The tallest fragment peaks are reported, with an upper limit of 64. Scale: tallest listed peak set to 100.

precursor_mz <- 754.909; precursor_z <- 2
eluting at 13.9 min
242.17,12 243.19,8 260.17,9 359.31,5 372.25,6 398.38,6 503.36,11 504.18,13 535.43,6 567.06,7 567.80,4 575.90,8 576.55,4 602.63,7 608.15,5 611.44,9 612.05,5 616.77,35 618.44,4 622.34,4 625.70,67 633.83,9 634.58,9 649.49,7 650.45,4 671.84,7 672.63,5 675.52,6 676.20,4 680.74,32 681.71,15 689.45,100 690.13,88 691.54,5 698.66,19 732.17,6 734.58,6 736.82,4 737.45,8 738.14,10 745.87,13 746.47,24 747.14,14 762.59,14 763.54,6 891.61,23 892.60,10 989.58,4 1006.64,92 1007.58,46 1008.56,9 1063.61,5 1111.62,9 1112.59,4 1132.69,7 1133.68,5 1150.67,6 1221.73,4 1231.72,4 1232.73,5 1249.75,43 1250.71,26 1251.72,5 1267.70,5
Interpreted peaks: 260.17 [y2], 359.31 [y3], 503.36 [y5], 618.44 [y6], 1111.62 [y10], 1267.70 [y11], 634.58 [y11++], 398.38 [b3], 535.43 [b4], 649.49 [b5], 762.59 [b6], 891.61 [b7], 1006.64 [b8], 1063.61 [b9], 1150.67 [b10], 575.90 [b10++], 1249.75 [b11], 689.45 [b12++], 989.58 [b8-NH3], 1132.69 [b10-H2O], 1231.72 [b11-H2O], 1232.73 [b11-NH3], 734.58 [a6], 1221.73 [a11], 242.17 [b2 or y2-H2O], 625.70 [b11++ or y11-H2O++], 745.87 [precursor-H2O++], 650.45 [b5 M+1], 763.54 [b6 M+1], 892.60 [b7 M+1], 1007.58 [b8 M+1], 1112.59 [y10 M+1]
Proposed peptide: KIRHNIEDGSVQL
How sure: 99%
Competing matches: -
Mods: none
Chemical formula: C64H109N21O21
Theoretical neutral mass: 1507.8107 Da
Explained intensity: 57%
Backbone bonds with an ion: 11 of 12
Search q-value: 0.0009
Source protein: Green fluorescent protein (GFP, P42212)
Protein positions: 166-178
Protein's organism: Aequorea victoria
Measured neutral mass: 1507.803 Da
Residues whose order the peaks leave open: K1-I2

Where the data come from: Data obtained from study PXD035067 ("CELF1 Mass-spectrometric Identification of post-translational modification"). Species: Homo sapiens. The sample: strain: MCF-10A; material: cells, GFP-CELF1 immunoprecipitate gel band; genotype: overexpression of GFP-tagged wild-type CELF1; extract: chymotrypsin digest. Enzyme used for proteolysis: chymotrypsin. Data were collected with CID fragmentation on Orbitrap Fusion Lumos. Fragment m/z values are accurate only to about 0.5.